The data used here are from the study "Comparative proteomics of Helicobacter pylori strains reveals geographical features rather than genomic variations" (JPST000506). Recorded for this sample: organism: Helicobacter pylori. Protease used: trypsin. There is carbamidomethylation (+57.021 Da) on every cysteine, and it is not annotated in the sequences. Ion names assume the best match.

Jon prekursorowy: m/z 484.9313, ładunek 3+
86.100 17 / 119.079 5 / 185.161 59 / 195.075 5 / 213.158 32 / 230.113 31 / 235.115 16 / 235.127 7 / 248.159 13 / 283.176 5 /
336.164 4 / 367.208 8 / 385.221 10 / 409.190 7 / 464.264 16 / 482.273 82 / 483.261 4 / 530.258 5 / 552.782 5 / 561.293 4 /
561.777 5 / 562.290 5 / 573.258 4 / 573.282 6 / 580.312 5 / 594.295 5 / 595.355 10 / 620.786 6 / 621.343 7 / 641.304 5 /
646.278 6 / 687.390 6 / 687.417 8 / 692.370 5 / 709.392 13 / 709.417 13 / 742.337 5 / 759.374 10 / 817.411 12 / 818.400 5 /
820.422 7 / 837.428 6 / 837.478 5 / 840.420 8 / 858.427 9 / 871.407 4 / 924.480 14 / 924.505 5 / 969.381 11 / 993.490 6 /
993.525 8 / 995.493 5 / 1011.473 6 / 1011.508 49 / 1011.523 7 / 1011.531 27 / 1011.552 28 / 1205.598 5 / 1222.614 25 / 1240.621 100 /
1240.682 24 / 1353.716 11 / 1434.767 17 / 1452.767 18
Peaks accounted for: 185.161 = a_2 | 213.158 = b_2 | 230.113 = internal TQ | 248.159 = y_2 | 336.164 = internal PHT | 367.208 = y_3-H2O | 385.221 = y_3 | 464.264 = y_4-H2O | 482.273 = y_4 | 561.293 = y_10-H2O++ | 561.777 = y_10-NH3++ | 595.355 = y_5 | 692.370 = y_6-NH3 | 709.392 = y_6 | 820.422 = y_7-NH3 | 840.420 = b_8-H2O | 858.427 = b_8 | 924.480 = y_8 | 993.525 = y_9-H2O | 1011.523 = y_9 | 1205.598 = b_11 | 1222.614 = y_11-H2O | 1240.621 = y_11 | 1353.716 = y_12 | 1452.767 = parent
Peptide: VITQSSQNLPHTK
Confidence: near certain, 99%
PTMs: none; Molecular formula: C62H105N19O21; Monoisotopic mass: 1451.7732 Da; Share of listed intensity explained: 57%; Backbone bonds with an ion: 9 of 12; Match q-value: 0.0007; Order not fixed by the main ion series: T3-Q4, S6-Q7, T12-K13